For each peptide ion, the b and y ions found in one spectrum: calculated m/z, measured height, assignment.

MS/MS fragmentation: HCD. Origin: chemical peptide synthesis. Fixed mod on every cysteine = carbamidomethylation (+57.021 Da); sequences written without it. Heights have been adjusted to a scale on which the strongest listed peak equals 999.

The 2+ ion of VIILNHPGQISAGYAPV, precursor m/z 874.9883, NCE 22
> mz:213.160 int:20 = b2
> mz:215.139 int:999 = y2
> mz:286.176 int:190 = y3
> mz:326.244 int:20 = b3
> mz:577.298 int:10 = y6
> mz:622.362 int:10 = b12^2+
> mz:650.872 int:90 = b13^2+
> mz:664.330 int:20 = y7
> mz:690.430 int:20 = b6
> mz:732.404 int:90 = b14^2+
> mz:767.922 int:170 = b15^2+
> mz:816.449 int:20 = b16^2+
> mz:972.562 int:20 = b9
> mz:1085.647 int:50 = b10
> mz:1172.679 int:20 = b11
> mz:1243.716 int:30 = b12
> mz:1300.737 int:30 = b13
> mz:1463.801 int:110 = b14
> mz:1534.838 int:410 = b15

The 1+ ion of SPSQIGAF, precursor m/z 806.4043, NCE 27
> mz:166.086 int:20 = y1
> mz:185.092 int:130 = b2
> mz:237.123 int:30 = y2
> mz:272.124 int:50 = b3
> mz:294.145 int:30 = y3
> mz:400.183 int:999 = b4
> mz:407.229 int:90 = y4
> mz:513.267 int:699 = b5
> mz:535.287 int:50 = y5
> mz:570.288 int:160 = b6
> mz:622.320 int:20 = y6
> mz:641.325 int:240 = b7
> mz:719.372 int:40 = y7

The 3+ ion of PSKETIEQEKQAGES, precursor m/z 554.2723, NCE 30
> mz:106.050 int:999 = y1
> mz:157.097 int:70 = b3^2+
> mz:185.092 int:100 = b2
> mz:235.092 int:80 = y2
> mz:313.187 int:180 = b3
> mz:328.684 int:140 = b6^2+
> mz:363.151 int:30 = y4
> mz:393.206 int:180 = b7^2+
> mz:438.707 int:40 = y8^2+
> mz:442.230 int:160 = b4
> mz:457.235 int:170 = b8^2+
> mz:491.210 int:40 = y5
> mz:521.756 int:110 = b9^2+
> mz:543.277 int:230 = b5
> mz:585.804 int:110 = b10^2+
> mz:619.305 int:240 = y6
> mz:649.833 int:240 = b11^2+
> mz:656.361 int:370 = b6
> mz:685.352 int:290 = b12^2+
> mz:713.862 int:669 = b13^2+
> mz:748.347 int:320 = y7
> mz:778.384 int:779 = b14^2+
> mz:782.378 int:190 = y14^2+
> mz:785.404 int:210 = b7
> mz:876.406 int:220 = y8
> mz:913.463 int:70 = b8
> mz:1005.448 int:130 = y9
> mz:1042.505 int:130 = b9
> mz:1170.600 int:30 = b10

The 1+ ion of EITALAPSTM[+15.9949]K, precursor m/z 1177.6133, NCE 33
> mz:243.134 int:30 = b2
> mz:294.148 int:60 = y2
> mz:344.182 int:60 = b3
> mz:395.196 int:90 = y3
> mz:415.219 int:240 = b4
> mz:482.228 int:30 = y4
> mz:528.303 int:150 = b5
> mz:579.281 int:999 = y5
> mz:599.340 int:140 = b6
> mz:650.318 int:230 = y6
> mz:696.393 int:10 = b7
> mz:763.402 int:60 = y7
> mz:834.439 int:30 = y8
> mz:935.487 int:30 = y9

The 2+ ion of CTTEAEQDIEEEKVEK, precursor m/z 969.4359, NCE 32
> mz:147.113 int:230 = y1
> mz:262.086 int:999 = b2
> mz:276.155 int:440 = y2
> mz:363.133 int:350 = b3
> mz:375.224 int:450 = y3
> mz:492.176 int:390 = b4
> mz:503.319 int:539 = y4
> mz:563.213 int:230 = b5
> mz:632.361 int:340 = y5
> mz:692.256 int:130 = b6
> mz:723.852 int:140 = y12^2+
> mz:761.404 int:400 = y6
> mz:838.897 int:210 = y14^2+
> mz:890.447 int:599 = y7
> mz:935.341 int:140 = b8
> mz:1003.531 int:450 = y8
> mz:1118.558 int:649 = y9
> mz:1246.616 int:589 = y10
> mz:1375.659 int:719 = y11
> mz:1446.696 int:579 = y12
> mz:1575.738 int:360 = y13

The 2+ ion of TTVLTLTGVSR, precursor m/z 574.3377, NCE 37
> mz:175.119 int:300 = y1
> mz:203.103 int:240 = b2
> mz:262.151 int:50 = y2
> mz:302.171 int:90 = b3
> mz:316.690 int:40 = y6^2+
> mz:415.255 int:30 = b4
> mz:418.241 int:210 = y4
> mz:519.289 int:370 = y5
> mz:632.373 int:420 = y6
> mz:733.420 int:999 = y7
> mz:846.504 int:829 = y8
> mz:945.573 int:360 = y9
> mz:1046.620 int:30 = y10

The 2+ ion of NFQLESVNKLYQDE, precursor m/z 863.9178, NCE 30
> mz:148.060 int:290 = y1
> mz:262.119 int:380 = b2
> mz:263.087 int:260 = y2
> mz:390.177 int:999 = b3
> mz:391.146 int:150 = y3
> mz:503.261 int:240 = b4
> mz:554.209 int:90 = y4
> mz:632.304 int:90 = b5
> mz:667.293 int:40 = y5
> mz:795.388 int:130 = y6
> mz:909.431 int:220 = y7
> mz:932.447 int:30 = b8
> mz:1008.500 int:70 = y8
> mz:1060.542 int:50 = b9
> mz:1095.532 int:240 = y9
> mz:1173.626 int:220 = b10
> mz:1224.574 int:190 = y10
> mz:1336.690 int:120 = b11
> mz:1337.658 int:260 = y11

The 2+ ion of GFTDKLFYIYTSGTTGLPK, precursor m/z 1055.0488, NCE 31
> mz:147.113 int:90 = y1
> mz:205.097 int:190 = b2
> mz:244.166 int:999 = y2
> mz:306.145 int:100 = b3
> mz:357.250 int:50 = y3
> mz:414.271 int:140 = y4
> mz:421.172 int:150 = b4
> mz:515.319 int:120 = y5
> mz:549.267 int:190 = b5
> mz:616.366 int:70 = y6
> mz:662.351 int:889 = b6
> mz:673.388 int:130 = y7
> mz:760.420 int:190 = y8
> mz:809.419 int:470 = b7
> mz:844.967 int:120 = y15^2+
> mz:861.468 int:310 = y9
> mz:902.480 int:40 = y16^2+
> mz:953.004 int:40 = y17^2+
> mz:972.483 int:300 = b8
> mz:1024.531 int:709 = y10
> mz:1026.538 int:40 = y18^2+
> mz:1085.567 int:260 = b9
> mz:1137.615 int:460 = y11
> mz:1248.630 int:70 = b10
> mz:1300.678 int:589 = y12
> mz:1349.678 int:30 = b11
> mz:1436.710 int:20 = b12
> mz:1447.747 int:559 = y13
> mz:1560.831 int:200 = y14
> mz:1752.848 int:10 = b16
> mz:1865.932 int:10 = b17

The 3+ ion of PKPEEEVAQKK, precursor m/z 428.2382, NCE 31
> mz:147.113 int:360 = y1
> mz:226.155 int:330 = b2
> mz:237.655 int:40 = y4^2+
> mz:275.208 int:140 = y2
> mz:287.190 int:80 = y5^2+
> mz:291.150 int:40 = b5^2+
> mz:355.671 int:80 = b6^2+
> mz:403.266 int:60 = y3
> mz:416.232 int:50 = y7^2+
> mz:474.303 int:390 = y4
> mz:480.753 int:50 = y8^2+
> mz:529.280 int:999 = y9^2+
> mz:573.372 int:190 = y5
> mz:581.293 int:30 = b5
> mz:593.327 int:180 = y10^2+
> mz:702.414 int:80 = y6
> mz:710.336 int:160 = b6
> mz:831.457 int:140 = y7
> mz:960.500 int:120 = y8

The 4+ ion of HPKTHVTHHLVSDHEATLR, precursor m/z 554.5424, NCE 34
> mz:175.119 int:312 = y1
> mz:235.119 int:593 = b2
> mz:288.203 int:62 = y2
> mz:350.698 int:62 = b6^2+
> mz:359.190 int:31 = b9^3+
> mz:363.698 int:406 = y6^2+
> mz:389.251 int:219 = y3
> mz:401.222 int:94 = b7^2+
> mz:421.212 int:94 = y7^2+
> mz:426.558 int:187 = y11^3+
> mz:460.288 int:999 = y4
> mz:464.262 int:94 = b4
> mz:464.728 int:187 = y8^2+
> mz:469.751 int:250 = b8^2+
> mz:472.244 int:125 = y12^3+
> mz:497.260 int:62 = b13^3+
> mz:505.927 int:94 = y13^3+
> mz:514.262 int:219 = y9^2+
> mz:538.281 int:156 = b9^2+
> mz:538.950 int:62 = y14^3+
> mz:542.946 int:62 = b14^3+
> mz:570.804 int:250 = y10^2+
> mz:584.636 int:94 = y15^3+
> mz:585.961 int:62 = b15^3+
> mz:589.330 int:905 = y5
> mz:594.823 int:94 = b10^2+
> mz:601.320 int:62 = b5
> mz:609.640 int:31 = b16^3+
> mz:618.319 int:187 = y16^3+
> mz:639.333 int:468 = y11^2+
> mz:644.357 int:31 = b11^2+
> mz:661.017 int:156 = y17^3+
> mz:693.368 int:375 = y18^3+
> mz:700.389 int:62 = b6
> mz:707.863 int:125 = y12^2+
> mz:726.389 int:375 = y6
> mz:745.387 int:281 = b13^2+
> mz:758.387 int:187 = y13^2+
> mz:801.437 int:156 = b7
> mz:807.921 int:94 = y14^2+
> mz:841.416 int:94 = y7
> mz:876.450 int:94 = y15^2+
> mz:926.974 int:156 = y16^2+
> mz:928.448 int:437 = y8
> mz:938.495 int:62 = b8
> mz:1027.517 int:343 = y9
> mz:1140.601 int:187 = y10
> mz:1277.660 int:62 = y11

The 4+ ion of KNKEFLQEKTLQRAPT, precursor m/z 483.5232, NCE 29
> mz:217.118 int:416 = y2
> mz:243.145 int:125 = b2
> mz:288.155 int:42 = y3
> mz:324.179 int:83 = b5^2+
> mz:343.203 int:125 = y6^2+
> mz:371.240 int:42 = b3
> mz:380.721 int:166 = b6^2+
> mz:391.219 int:42 = y10^3+
> mz:416.231 int:42 = b10^3+
> mz:428.914 int:83 = y11^3+
> mz:444.257 int:291 = y4
> mz:457.775 int:208 = y8^2+
> mz:500.283 int:83 = b4
> mz:509.272 int:42 = b8^2+
> mz:522.296 int:458 = y9^2+
> mz:548.646 int:125 = b13^3+
> mz:563.649 int:208 = y14^3+
> mz:572.315 int:999 = y5
> mz:573.319 int:416 = b9^2+
> mz:586.325 int:999 = y10^2+
> mz:601.664 int:624 = y15^3+
> mz:623.843 int:83 = b10^2+
> mz:642.867 int:500 = y11^2+
> mz:647.351 int:125 = b5
> mz:685.399 int:416 = y6
> mz:716.401 int:208 = y12^2+
> mz:760.435 int:42 = b6
> mz:780.923 int:166 = y13^2+
> mz:786.447 int:333 = y7
> mz:914.542 int:83 = y8

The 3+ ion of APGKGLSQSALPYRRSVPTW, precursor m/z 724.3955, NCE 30
> mz:169.097 int:143 = b2
> mz:226.119 int:36 = b3
> mz:354.214 int:107 = b4
> mz:403.198 int:71 = y3
> mz:780.918 int:36 = y13^2+
> mz:824.434 int:250 = y14^2+
> mz:880.976 int:107 = y15^2+
> mz:909.487 int:999 = y16^2+
> mz:973.534 int:107 = y17^2+
> mz:1002.045 int:571 = y18^2+
> mz:1050.571 int:71 = y19^2+

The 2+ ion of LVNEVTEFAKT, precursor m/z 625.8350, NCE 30
> mz:120.066 int:230 = y1
> mz:213.160 int:579 = b2
> mz:248.160 int:210 = y2
> mz:319.198 int:100 = y3
> mz:327.203 int:180 = b3
> mz:456.245 int:170 = b4
> mz:466.266 int:170 = y4
> mz:519.759 int:40 = y9^2+
> mz:555.314 int:40 = b5
> mz:595.309 int:120 = y5
> mz:696.356 int:410 = y6
> mz:785.404 int:30 = b7
> mz:795.425 int:350 = y7
> mz:924.467 int:160 = y8
> mz:1003.509 int:40 = b9
> mz:1038.510 int:999 = y9
> mz:1137.579 int:130 = y10